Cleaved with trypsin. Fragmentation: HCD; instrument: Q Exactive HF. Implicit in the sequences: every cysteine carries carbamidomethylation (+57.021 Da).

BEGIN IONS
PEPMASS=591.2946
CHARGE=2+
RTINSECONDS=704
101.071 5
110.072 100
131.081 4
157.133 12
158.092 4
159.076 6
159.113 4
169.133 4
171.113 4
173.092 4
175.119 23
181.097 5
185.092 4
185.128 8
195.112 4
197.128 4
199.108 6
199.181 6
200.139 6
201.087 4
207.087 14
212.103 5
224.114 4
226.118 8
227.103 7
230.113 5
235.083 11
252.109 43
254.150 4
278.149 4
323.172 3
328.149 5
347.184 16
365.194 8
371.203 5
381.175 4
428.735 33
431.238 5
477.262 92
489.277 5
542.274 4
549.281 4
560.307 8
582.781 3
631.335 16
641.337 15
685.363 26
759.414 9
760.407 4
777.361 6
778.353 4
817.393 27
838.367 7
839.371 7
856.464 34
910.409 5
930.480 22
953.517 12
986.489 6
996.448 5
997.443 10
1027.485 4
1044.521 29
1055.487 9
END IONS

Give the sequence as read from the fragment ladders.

The precursor ion (m/z 591.2946, charge 2+) has a neutral mass of 1180.575 Da.

Beginning at water plus a proton (19.018), read the y ions from the C-terminus:
y1 175.119: +156.101 = R
y3 431.238: +256.119 = perhaps Q + Q
y 817.393: +386.155 = unidentified residues
y 930.480: +113.087 = L/I
y 1044.521: +114.041 = N
Step from the final y ion to the whole peptide (MH+): 137.06 = H

b series, N-terminal end first, starting from the mass of a proton (1.007):
b2 252.109: +251.102 = a gap, perhaps H + N
b3 365.194: +113.085 = L/I

Reading, N- to C-terminus: HNL<gap 386.155><gap 256.119>R (unresolved stretches are given as masses). L is written for L/I.

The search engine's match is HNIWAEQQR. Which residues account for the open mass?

386.155 = WAE (calculated 386.159)
256.119 = QQ (calculated 256.117)
Peptide mass: 1180.574 Da (calculated).

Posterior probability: 99%
Peak identities:
101.071,imm Q
110.072,imm H
158.092,y1-NH3+
175.119,y1+
224.114,a2+
235.083,b2-NH3+
252.109,b2+
347.184,b3-H2O+
365.194,b3+
431.238,y3+
582.781,precursor-NH3++
817.393,y6+
930.480,y7+
1044.521,y8+
Further peaks fit a co-eluting peptide: GATPPQAATAAAR, charge 2, m/z 591.82; its peaks: b3+ 230.113, y5+ 489.277, y8+ 759.414, y9+ 856.464, y10+ 953.517